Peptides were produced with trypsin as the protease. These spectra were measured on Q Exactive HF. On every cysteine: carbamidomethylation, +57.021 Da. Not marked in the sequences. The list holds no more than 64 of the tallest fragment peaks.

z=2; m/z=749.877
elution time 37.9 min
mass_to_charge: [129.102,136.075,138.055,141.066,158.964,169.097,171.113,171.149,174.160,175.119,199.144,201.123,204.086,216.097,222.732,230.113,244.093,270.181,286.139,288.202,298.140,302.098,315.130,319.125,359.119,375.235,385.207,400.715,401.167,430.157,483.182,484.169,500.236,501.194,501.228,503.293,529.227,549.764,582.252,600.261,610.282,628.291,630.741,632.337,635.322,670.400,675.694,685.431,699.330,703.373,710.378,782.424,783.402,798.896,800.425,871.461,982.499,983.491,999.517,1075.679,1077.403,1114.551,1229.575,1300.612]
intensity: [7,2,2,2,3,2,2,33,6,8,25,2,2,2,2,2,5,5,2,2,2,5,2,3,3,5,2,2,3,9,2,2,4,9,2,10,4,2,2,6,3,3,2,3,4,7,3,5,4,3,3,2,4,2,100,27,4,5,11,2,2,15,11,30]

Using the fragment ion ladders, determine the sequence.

Since the precursor at m/z 749.877 has charge 2+, its neutral mass is 1497.739 Da.

Reading from the C-terminal end, the y series starts at water plus a proton (19.018):
y1 175.119: +156.101 = R
y2 288.202: +113.083 = L/I
y3 375.235: +87.033 = S
y4 503.293: +128.058 = Q
y5 632.337: +129.044 = E
y6 703.373: +71.036 = A
y7 800.425: +97.052 = P
y8 871.461: +71.036 = A
y9 999.517: +128.056 = Q
y10 1114.551: +115.034 = D
y11 1229.575: +115.024 = D
y12 1300.612: +71.037 = A
From: last y ion; to: whole peptide (MH+); difference: 198.13 = perhaps V + V

For the b series, read from the N-terminus and start from a proton (1.007):
b2 199.144: +198.137 = perhaps V + V
b3 270.181: +71.037 = A
b4 385.207: +115.026 = D
b5 500.236: +115.029 = D
b6 628.291: +128.055 = Q
b7 699.330: +71.039 = A

Together the steps give [198.137 Da]ADDQAPAEQSLR, with each open stretch written as its mass. I and L are not distinguished.

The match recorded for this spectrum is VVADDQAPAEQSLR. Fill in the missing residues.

198.137 Da is VV, whose residues add up to 198.137.
Its calculated mass is 1497.742 Da, and the precursor gives 1497.739.

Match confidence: almost certain
Labelled peaks: y1 = 175.119; y2 = 288.202; y3 = 375.235; y4 = 503.293; y5 = 632.337; y6 = 703.373; y7 = 800.425; y7^2+ = 400.715; y8 = 871.461; y9 = 999.517; y10 = 1114.551; y11 = 1229.575; y12 = 1300.612; b2 = 199.144; b3 = 270.181; b4 = 385.207; b5 = 500.236; b6 = 628.291; b7 = 699.330; y7-NH3 = 783.402; y9-NH3 = 982.499; b6-H2O = 610.282; a2 = 171.149; int AP = 169.097; int VA = 171.113; int SL = 201.123; int QS = 216.097; int DQ = 244.093; int VAD = 286.139; int PAE = 298.140; int ADD = 302.098; int DQA = 315.130; int DDQ = 359.119; int VADD = 401.167; int ADDQ = 430.157